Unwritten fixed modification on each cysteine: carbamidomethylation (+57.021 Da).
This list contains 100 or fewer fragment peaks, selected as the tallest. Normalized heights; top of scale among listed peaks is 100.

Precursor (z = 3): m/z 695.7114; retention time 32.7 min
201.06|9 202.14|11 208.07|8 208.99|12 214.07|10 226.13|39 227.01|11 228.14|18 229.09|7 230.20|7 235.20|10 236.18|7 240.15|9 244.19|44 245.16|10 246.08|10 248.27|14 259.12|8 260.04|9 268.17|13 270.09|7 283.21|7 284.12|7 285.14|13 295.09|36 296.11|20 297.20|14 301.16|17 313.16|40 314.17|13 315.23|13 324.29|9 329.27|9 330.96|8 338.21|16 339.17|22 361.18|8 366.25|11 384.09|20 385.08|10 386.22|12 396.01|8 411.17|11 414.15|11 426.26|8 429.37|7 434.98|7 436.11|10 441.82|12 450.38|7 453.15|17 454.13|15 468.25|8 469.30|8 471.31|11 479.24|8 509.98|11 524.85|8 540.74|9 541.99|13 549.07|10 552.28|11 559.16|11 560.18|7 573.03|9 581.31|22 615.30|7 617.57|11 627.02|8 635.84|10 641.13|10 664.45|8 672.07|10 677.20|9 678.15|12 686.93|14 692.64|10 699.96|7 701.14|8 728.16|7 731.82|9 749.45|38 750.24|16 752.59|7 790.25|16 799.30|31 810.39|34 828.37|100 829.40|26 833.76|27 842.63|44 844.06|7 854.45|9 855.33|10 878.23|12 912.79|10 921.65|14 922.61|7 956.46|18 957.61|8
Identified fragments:
y2 +TK: 248.27
y3 +L: 361.18
y4 +K(but): 559.16
y7 +PGD: 828.37
y8 +K: 956.46
y11++ +SNL: 635.84
y12++ +L: 692.64
y13++ +N: 749.45
y14++ +V: 799.30
y15++ +S: 842.63
y16++ +A: 878.23
y17++ +S: 921.65
b2 +EN: 244.19
b3 +S: 330.96
y7-H2O: 810.39
b3-H2O: 313.16
b4-H2O: 384.09
y7 isotope: 829.40
y8 isotope: 957.61
Ranking:
1. ENSASVNLSNLKPGDK(but)LTK - 0.85
Modifications: butyrylation on K16
Chemical formula: C89H153N25O32
Intensity explained: 35%
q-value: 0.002
Species: Bacillus subtilis
Precursor neutral mass: 2084.112 Da
Residues the ladder does not order: E1-N2, S9-L11, P13-D15, T18-K19

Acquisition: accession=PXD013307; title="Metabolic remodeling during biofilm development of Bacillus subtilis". The sample derives from Bacillus subtilis subsp. subtilis NCIB 3610 = ATCC 6051 = DSM 10. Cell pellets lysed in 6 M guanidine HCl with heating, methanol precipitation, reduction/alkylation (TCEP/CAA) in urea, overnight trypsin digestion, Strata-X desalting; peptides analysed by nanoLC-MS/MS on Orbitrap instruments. Sample conditions: strain: NCIB 3610; material: pellicle biofilm cells; time: 28 h. The protease used was trypsin. The experiment used HCD for fragmentation. Expect fragment mass errors of up to 0.5 m/z.